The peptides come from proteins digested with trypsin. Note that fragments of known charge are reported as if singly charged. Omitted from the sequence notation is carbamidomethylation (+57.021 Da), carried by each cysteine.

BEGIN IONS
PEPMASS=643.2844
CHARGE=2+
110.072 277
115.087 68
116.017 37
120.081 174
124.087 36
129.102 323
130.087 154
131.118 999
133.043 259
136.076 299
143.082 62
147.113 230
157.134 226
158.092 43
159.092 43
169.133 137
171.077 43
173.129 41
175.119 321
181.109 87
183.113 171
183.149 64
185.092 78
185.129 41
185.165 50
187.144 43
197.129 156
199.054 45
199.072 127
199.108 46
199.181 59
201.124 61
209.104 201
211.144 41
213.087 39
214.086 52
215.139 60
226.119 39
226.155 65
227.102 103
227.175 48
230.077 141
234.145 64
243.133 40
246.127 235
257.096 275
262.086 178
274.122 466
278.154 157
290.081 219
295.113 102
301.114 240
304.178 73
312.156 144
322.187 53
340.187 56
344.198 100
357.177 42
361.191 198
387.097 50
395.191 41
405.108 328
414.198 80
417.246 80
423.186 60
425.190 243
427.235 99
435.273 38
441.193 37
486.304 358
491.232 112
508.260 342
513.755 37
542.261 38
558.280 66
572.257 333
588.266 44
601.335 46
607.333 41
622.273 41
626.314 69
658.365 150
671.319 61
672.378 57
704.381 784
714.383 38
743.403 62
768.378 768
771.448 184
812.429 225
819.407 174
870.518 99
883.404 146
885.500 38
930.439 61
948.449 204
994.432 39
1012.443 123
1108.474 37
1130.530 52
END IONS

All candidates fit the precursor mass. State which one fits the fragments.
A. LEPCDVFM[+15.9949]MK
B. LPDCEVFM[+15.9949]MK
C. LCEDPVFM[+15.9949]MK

Option C. Ion types: b and y; matched: 7 for A, 6 for B and 9 for C.

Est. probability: 95%
Interpreted peaks: 704.38: y6-64 | 768.38: y6 | 274.12: b2 | 508.26: y4-64 | 572.26: y4 | 405.11: internal CED | 129.10: y1-18 | 133.04: imm(C(cam)) | 425.19: y3 | 246.13: a2 | 147.11: y1 | 948.45: y8-64 | 361.19: y3-64 | 120.08: imm(F) | 819.41: y7-64 | 278.15: y2 | 130.09: y1-17 | 883.40: y7 | 312.16: internal DPV | 1012.44: y8 | 491.23: internal PVFM[+15.9949] | 344.20: internal PVF | 671.32: y5 | 387.10: internal CED-18 | 622.27: internal PVFM[+15.9949]M | 994.43: y8-18 | 1108.47: y9-64